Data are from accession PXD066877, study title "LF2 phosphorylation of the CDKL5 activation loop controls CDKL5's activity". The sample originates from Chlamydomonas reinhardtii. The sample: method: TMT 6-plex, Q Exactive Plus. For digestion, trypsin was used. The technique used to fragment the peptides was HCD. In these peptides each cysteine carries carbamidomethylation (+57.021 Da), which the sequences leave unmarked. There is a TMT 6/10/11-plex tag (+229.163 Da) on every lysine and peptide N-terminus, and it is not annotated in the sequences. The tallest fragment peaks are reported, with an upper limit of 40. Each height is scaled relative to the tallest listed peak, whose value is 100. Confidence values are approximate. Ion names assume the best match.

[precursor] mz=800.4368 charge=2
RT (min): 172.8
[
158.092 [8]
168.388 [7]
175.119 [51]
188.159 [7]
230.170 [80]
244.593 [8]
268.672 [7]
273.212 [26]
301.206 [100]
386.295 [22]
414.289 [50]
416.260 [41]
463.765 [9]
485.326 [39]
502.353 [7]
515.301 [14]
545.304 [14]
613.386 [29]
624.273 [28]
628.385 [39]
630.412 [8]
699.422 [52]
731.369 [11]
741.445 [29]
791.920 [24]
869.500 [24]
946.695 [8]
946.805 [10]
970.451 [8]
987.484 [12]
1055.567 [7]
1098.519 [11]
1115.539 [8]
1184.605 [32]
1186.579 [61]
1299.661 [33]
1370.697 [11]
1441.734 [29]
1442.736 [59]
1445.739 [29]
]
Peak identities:
175.119,y1
416.260,y3
545.304,y4
731.369,y6
987.484,y8
1115.539,y9
1186.579,y10
1299.661,y11
301.206,b1
414.289,b2
485.326,b3
613.386,b4
741.445,b5
869.500,b6
1055.567,b8
1184.605,b9
158.092,y1-NH3
970.451,y8-NH3
1098.519,y9-NH3
273.212,a1
386.295,a2
791.920,p-NH3++
230.170,tag ion
Putative IDs:
  AIAQQQGEELQR (0.99)
Chemical formula: C64[13C]4H115N20[15N]O23; Calculated monoisotopic mass: 1598.8579 Da; Matched intensity: 68%; Cleavages seen: 9 of 11